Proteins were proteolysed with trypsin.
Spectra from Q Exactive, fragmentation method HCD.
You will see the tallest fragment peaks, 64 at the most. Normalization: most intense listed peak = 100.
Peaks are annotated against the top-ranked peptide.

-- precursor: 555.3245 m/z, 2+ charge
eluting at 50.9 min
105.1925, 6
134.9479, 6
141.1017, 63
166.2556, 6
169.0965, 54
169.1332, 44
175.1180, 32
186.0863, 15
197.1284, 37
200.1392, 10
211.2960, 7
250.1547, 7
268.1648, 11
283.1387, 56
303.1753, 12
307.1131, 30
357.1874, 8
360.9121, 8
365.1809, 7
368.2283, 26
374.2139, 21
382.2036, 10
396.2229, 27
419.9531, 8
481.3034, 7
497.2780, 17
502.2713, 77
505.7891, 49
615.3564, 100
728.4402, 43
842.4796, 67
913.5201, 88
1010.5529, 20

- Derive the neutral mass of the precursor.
  1108.634 Da; that is (m/z − 1.00728) times 2.

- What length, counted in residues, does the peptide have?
  The peptide is 10 residues long.

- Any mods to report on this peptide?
  No reportable modification.

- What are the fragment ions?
  175.1180 → y1
303.1753 → y2
374.2139 → y3
502.2713 → y4
615.3564 → y5
728.4402 → y6
842.4796 → y7
913.5201 → y8
505.7891 → y9^2
197.1284 → b2
268.1648 → b3
382.2036 → b4
357.1874 → y3-NH3
497.2780 → y9-NH3^2
250.1547 → b3-H2O
365.1809 → b4-NH3
169.1332 → a2
141.1017 → internal-PA-CO
169.0965 → internal-PA
186.0863 → internal-AN
283.1387 → internal-PAN
396.2229 → internal-PANL

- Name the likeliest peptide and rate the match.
  1) VPANLIQAQR, almost certain, 99%

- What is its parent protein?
  6-phosphogluconate dehydrogenase, decarboxylating (DASC09_037920, A0AAV5QPG0, Saccharomycopsis crataegensis), residues 440 to 449.

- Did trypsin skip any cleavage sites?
  No.

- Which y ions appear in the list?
  y1, y2, y3, y4, y5, y6, y7, y8 and y9.

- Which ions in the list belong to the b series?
  b2, b3 and b4.